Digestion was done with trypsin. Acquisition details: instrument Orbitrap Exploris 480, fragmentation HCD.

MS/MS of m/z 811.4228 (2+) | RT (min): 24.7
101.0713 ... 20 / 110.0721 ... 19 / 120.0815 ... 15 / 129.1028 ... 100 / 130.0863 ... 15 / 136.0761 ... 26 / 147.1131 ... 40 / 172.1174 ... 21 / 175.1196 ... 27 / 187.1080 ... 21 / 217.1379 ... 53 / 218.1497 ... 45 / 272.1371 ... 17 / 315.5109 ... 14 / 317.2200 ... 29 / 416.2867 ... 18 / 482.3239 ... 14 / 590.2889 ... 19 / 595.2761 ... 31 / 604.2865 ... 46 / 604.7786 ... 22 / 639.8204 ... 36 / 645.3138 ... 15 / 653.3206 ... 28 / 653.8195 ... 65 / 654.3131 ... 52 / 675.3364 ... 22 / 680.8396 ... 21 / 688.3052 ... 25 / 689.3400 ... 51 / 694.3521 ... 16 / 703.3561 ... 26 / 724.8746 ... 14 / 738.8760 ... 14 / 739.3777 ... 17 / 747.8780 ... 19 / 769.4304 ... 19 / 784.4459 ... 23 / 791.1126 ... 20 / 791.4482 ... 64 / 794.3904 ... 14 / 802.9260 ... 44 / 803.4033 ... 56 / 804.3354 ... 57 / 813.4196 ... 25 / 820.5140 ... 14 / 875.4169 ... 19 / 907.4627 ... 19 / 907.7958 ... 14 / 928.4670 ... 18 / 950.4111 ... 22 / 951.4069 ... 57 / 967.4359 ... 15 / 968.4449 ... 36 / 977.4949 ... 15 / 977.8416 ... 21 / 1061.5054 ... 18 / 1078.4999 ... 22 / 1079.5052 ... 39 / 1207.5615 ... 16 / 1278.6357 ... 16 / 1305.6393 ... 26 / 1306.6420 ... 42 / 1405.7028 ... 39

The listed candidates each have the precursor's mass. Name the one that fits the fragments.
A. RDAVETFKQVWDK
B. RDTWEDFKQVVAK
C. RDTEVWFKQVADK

B, namely RDTWEDFKQVVAK. A count of matched b and y ions gives 3 for A, 10 for B and 2 for C.

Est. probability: 99%
What each peak is: immonium Q = 101.07; immonium F = 120.08; y1-18 = 129.10; y1-17 = 130.09; y1 = 147.11; y2 = 218.15; b2 = 272.14; y3 = 317.22; y4 = 416.29; b9-17(2+) = 595.28; b10(2+) = 653.32; b5 = 688.31; b7 = 950.41; b8 = 1078.50; b10 = 1305.64